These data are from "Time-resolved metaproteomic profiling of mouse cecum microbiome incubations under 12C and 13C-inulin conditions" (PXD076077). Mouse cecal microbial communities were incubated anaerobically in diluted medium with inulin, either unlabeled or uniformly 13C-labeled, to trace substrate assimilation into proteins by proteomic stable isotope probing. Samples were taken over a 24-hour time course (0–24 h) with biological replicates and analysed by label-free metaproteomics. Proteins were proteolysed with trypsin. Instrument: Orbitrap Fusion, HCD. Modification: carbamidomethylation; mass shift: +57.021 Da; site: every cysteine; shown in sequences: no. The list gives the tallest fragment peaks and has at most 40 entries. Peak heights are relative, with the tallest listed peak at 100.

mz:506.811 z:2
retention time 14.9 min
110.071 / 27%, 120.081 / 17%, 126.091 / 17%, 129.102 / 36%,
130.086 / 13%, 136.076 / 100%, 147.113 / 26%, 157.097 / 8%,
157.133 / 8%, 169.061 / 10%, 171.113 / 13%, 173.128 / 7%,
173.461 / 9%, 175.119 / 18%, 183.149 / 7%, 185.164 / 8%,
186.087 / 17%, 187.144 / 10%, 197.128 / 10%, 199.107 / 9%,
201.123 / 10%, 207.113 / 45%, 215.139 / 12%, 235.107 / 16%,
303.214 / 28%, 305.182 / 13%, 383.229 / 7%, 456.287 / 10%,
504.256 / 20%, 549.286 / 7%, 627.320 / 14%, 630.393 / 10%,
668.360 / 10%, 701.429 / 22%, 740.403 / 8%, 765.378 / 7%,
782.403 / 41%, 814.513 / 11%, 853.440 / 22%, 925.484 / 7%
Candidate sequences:
#1 TPIAIVDKR	secure, 99%
Modified residues: none; Calculated monoisotopic mass: 1011.6077 Da; Explained intensity: 18%
Peak annotations:
  303.214 y2
  701.429 y6
  175.119 y1
  171.113 a2
  814.513 y7
  456.287 y8 2+
  630.393 y5
  199.107 b2
  383.229 b4